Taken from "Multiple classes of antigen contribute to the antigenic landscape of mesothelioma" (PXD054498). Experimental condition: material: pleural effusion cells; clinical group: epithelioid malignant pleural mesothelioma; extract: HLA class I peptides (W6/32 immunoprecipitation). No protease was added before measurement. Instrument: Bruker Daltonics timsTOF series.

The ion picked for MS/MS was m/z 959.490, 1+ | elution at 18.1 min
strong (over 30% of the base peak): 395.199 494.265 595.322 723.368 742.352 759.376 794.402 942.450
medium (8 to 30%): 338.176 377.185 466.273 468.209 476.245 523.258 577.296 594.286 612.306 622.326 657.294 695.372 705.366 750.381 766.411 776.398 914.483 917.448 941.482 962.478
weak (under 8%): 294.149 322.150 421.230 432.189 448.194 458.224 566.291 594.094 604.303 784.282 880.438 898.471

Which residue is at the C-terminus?
F (phenylalanine).

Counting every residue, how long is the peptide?
Residue count: 9.

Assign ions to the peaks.
622.326 y6, 759.376 y7, 338.176 b3, 395.199 b4, 494.265 b5, 595.322 b6, 723.368 b7, 794.402 b8, 604.303 y6-H2O, 742.352 y7-NH3, 377.185 b4-H2O, 476.245 b5-H2O, 577.296 b6-H2O, 705.366 b7-H2O, 776.398 b8-H2O, 466.273 a5, 695.372 a7, 766.411 a8, 941.482 parent-H2O, 942.450 parent-NH3, 294.149 internal-VHG

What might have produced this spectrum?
{"TVHGVTQAF": 0.99}

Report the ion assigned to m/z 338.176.
Peak m/z 338.176 -> b3: the first 3 residues (TVH), charge 1+.